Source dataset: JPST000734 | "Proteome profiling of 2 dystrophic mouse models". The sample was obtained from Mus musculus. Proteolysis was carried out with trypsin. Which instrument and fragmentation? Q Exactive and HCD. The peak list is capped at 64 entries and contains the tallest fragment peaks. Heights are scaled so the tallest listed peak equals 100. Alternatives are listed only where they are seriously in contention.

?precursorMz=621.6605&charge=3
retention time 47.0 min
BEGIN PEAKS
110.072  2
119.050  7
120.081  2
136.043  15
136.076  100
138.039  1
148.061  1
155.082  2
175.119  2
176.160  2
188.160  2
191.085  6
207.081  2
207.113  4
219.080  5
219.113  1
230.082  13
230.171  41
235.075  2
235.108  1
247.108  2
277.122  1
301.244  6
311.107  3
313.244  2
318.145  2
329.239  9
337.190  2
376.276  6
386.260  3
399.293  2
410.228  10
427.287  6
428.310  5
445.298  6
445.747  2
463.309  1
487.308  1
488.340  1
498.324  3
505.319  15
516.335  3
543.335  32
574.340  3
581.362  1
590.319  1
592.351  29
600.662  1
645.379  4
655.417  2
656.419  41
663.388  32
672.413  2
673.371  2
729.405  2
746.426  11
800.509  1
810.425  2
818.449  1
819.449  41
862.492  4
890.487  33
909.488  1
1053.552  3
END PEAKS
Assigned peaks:
136.076	imm(Y)
148.061	y1
191.085	int. M[+15.9949]A-CO
207.081	int. M[+31.9898]A-CO
207.113	int. AY-CO
219.080	int. M[+15.9949]A
230.171	whole tag
235.075	int. M[+31.9898]A
235.108	int. AY
277.122	int. LM[+31.9898]
301.244	a1
311.107	int. YM[+15.9949]
329.239	b1
427.287	int. SK[+229.1629]-H2O
428.310	b2
445.298	int. SK[+229.1629]
487.308	y2-H2O
498.324	int. ASK[+229.1629]-H2O
505.319	y2
516.335	int. ASK[+229.1629]
543.335	b3
574.340	y3-H2O
592.351	y3
645.379	y4-H2O
656.419	b4
663.388	y4
746.426	y5-CH4SO
810.425	y5
819.449	b5
862.492	a6
890.487	b6
909.488	y6-CH4SO
1053.552	b7
Leading candidate: [+229.1629]-VVDLM[+31.9898]AYM[+15.9949]ASK[+229.1629]E
Conf.: fairly confident
Modifications: a TMT 6/10/11-plex tag on the N-terminus, dioxidation on M5, oxidation on M8 and a TMT 6/10/11-plex tag on K11
Molecular formula: C75[13C]8H137N15[15N]2O26S2
Theoretical neutral mass: 1861.9571 Da
Intensity explained: 82%
Cleavages seen: 11 of 11
Observed mass: 1861.960 Da
Residues the ladder does not order: none